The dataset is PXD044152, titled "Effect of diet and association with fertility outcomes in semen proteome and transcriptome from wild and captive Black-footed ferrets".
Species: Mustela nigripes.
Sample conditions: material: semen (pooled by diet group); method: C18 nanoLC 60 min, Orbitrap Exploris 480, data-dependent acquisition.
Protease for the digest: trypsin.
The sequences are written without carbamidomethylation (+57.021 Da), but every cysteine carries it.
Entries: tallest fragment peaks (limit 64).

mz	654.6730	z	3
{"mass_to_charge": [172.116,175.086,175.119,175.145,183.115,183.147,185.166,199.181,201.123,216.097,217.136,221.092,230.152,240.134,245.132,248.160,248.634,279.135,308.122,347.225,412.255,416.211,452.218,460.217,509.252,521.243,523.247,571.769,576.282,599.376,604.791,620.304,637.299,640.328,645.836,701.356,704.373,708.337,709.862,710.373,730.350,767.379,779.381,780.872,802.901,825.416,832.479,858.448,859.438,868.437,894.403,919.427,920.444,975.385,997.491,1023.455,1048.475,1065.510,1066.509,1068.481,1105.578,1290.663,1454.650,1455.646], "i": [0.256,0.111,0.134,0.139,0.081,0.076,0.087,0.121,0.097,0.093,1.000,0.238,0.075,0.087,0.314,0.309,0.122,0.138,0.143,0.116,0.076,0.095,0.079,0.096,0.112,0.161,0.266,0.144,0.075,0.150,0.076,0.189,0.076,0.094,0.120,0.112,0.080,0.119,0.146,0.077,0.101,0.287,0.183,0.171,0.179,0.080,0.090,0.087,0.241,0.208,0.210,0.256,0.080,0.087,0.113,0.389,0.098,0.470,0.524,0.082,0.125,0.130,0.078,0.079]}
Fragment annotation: 248.16 [y2 +TK] | 347.23 [y3 +V] | 704.37 [y6 +EEV] | 832.48 [y7 +K] | 1105.58 [y9 +SW] | 1290.66 [y11 +GQ] | 645.84 [y11^2] | 709.86 [y12^2 +Q] | 767.38 [y13^2 +D] | 802.90 [y14^2 +A] | 859.44 [y15^2 +L] | 245.13 [b2 +ML] | 230.15 [y2-H2O] | 701.36 [y12-NH3^2] | 217.14 [a2]
Putative peptide: MLLADQGQSWKEEVVTK - 99%
Chemical formula: C86H140N22O28S; Calculated monoisotopic mass: 1960.9928 Da; Error: +2.2 ppm; Intensity explained: 32%; Observed mass: 1960.997 Da